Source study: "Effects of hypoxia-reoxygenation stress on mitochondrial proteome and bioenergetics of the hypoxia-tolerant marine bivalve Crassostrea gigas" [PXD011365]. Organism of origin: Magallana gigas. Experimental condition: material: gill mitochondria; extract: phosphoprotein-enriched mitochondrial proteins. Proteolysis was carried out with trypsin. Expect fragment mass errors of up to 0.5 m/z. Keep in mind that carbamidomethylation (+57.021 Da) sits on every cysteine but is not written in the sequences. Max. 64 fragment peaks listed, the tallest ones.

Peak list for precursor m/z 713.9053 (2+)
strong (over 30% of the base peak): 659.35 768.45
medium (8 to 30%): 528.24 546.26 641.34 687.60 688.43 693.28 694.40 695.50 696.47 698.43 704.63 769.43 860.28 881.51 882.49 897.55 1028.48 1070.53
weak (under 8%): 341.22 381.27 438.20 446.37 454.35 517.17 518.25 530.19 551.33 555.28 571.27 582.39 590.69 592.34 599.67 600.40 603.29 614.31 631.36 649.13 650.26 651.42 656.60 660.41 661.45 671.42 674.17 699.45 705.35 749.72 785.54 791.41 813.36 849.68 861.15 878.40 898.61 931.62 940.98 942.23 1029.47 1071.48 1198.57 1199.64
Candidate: EGVIFIGPPASAIR, almost certain
Mods: none; Chemical formula: C66H107N17O18; Precursor error: -1.4 ppm; Share of listed intensity explained: 57%; Cleavages seen: 7 of 13; Neutral mass: 1425.796 Da; Order not shown by the fragments: E1-V3, G7-P8, S11-R14
Assignments:
- y4, 446.37
- y5 +A, 517.17
- y6 +P, 614.31
- y8 +GP, 768.45
- y9 +I, 881.51
- y10 +F, 1028.48
- y11^2+ +I, 571.27
- b5, 546.26
- b6 +I, 659.35
- b8 +GP, 813.36
- y3-H2O, 341.22
- b4-H2O, 381.27
- b5-H2O, 528.24
- b6-H2O, 641.34
- b7-H2O, 698.43
- a5, 518.25
- a6, 631.36
- precursor-H2O^2+, 704.63
- b6 M+1, 660.41
- b7-H2O M+1, 699.45
- y8 M+1, 769.43
- y9 M+1, 882.49
- y10 M+1, 1029.47